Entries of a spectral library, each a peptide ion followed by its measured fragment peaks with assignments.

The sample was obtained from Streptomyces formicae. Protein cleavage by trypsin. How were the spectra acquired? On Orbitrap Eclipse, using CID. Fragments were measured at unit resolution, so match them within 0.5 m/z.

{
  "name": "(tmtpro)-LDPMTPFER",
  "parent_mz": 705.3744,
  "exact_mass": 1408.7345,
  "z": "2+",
  "msms": [[418.27, 2, "b1"], [451.33, 12, "y3"], [531.19, 2, "y4-NH3"], [533.27, 47, "b2"], [534.26, 3, "b2+i"], [548.26, 3, "y4"], [558.29, 34], [564.40, 13], [584.35, 100], [623.34, 3], [631.81, 4], [644.89, 6], [651.74, 2], [652.75, 2], [656.04, 2], [669.35, 2], [670.55, 2], [679.17, 2], [683.37, 3], [687.34, 4], [696.28, 3], [722.78, 4], [731.79, 2], [758.36, 2], [767.28, 24], [776.27, 3], [832.87, 11], [833.56, 2], [862.48, 4, "b5"], [877.43, 62, "y7"], [878.36, 9, "y7+i"], [992.41, 4, "y8"], [1235.64, 3, "b8"], [1249.54, 6], [1250.61, 3], [1251.59, 3], [1252.57, 2], [1253.63, 4], [1254.62, 4], [1255.60, 3]]
}
Est. probability: 98%

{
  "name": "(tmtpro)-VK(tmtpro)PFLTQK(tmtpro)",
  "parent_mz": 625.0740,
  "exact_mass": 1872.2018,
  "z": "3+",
  "msms": [[404.31, 17, "b1"], [418.77, 38, "b2^2"], [419.30, 22], [451.29, 33, "y1"], [452.31, 11, "y1+i"], [540.88, 13, "b4^2"], [541.31, 12], [576.68, 6], [579.41, 13, "y2"], [597.35, 28], [597.88, 31, "b5^2"], [598.48, 12], [599.16, 8], [607.21, 9], [619.58, 12], [647.91, 9, "b6^2"], [648.45, 13], [680.41, 26, "y3"], [681.39, 11, "y3+i"], [711.93, 13, "b7^2"], [712.51, 13], [735.45, 15, "y7^2"], [735.98, 28], [821.95, 6], [822.51, 9], [823.13, 20], [836.46, 7, "b2"], [850.10, 9], [856.54, 8], [857.06, 55], [857.58, 100], [858.08, 44], [858.58, 77], [859.06, 99], [859.53, 79], [860.02, 86], [860.52, 70], [861.05, 27], [1037.70, 21, "y6"], [1038.70, 18]]
}
Est. probability: 99%